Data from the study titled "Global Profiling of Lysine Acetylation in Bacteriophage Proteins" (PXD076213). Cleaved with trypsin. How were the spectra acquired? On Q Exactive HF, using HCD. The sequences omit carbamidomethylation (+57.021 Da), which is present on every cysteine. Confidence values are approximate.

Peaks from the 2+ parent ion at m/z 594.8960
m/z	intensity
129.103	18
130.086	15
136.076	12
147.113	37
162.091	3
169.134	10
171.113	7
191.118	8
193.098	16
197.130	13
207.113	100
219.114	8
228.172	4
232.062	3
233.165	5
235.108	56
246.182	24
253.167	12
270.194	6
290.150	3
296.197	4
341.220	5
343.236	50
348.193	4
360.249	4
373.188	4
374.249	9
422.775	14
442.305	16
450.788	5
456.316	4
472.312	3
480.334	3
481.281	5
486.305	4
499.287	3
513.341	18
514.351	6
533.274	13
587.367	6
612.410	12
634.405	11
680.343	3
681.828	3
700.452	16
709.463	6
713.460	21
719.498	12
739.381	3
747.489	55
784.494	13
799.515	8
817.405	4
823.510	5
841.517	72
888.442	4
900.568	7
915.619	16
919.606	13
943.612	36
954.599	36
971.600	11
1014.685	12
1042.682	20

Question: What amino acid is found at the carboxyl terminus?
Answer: Lysine, i.e. K.

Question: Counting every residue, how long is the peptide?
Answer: It has 11 residues.

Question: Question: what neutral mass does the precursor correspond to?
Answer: 1187.777 Da = 2 × (m/z − 1.00728).

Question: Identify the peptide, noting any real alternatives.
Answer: IRPLPGLPVVK [0.99]

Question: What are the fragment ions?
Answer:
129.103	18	y1-H2O
130.086	15	y1-NH3
136.076	12	n/a
147.113	37	y1
162.091	3	n/a
169.134	10	n/a
171.113	7	n/a
191.118	8	n/a
193.098	16	n/a
197.130	13	n/a
207.113	100	n/a
219.114	8	n/a
228.172	4	y2-H2O
232.062	3	n/a
233.165	5	n/a
235.108	56	n/a
246.182	24	y2
253.167	12	b2-NH3
270.194	6	b2
290.150	3	n/a
296.197	4	internal PVV
341.220	5	n/a
343.236	50	n/a
348.193	4	n/a
360.249	4	n/a
373.188	4	n/a
374.249	9	b7(2+)
422.775	14	b8(2+)
442.305	16	y4
450.788	5	n/a
456.316	4	n/a
472.312	3	b9(2+)
480.334	3	b4
481.281	5	n/a
486.305	4	n/a
499.287	3	n/a
513.341	18	n/a
514.351	6	n/a
533.274	13	n/a
587.367	6	n/a
612.410	12	y6
634.405	11	b6
680.343	3	n/a
681.828	3	n/a
700.452	16	n/a
709.463	6	y7
713.460	21	n/a
719.498	12	a7
739.381	3	n/a
747.489	55	b7
784.494	13	n/a
799.515	8	n/a
817.405	4	n/a
823.510	5	n/a
841.517	72	n/a
888.442	4	n/a
900.568	7	n/a
915.619	16	a9
919.606	13	y9
943.612	36	b9
954.599	36	n/a
971.600	11	n/a
1014.685	12	a10
1042.682	20	b10

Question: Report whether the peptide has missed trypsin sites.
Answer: None were missed.

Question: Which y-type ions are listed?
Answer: y1, y2, y4, y6, y7 and y9.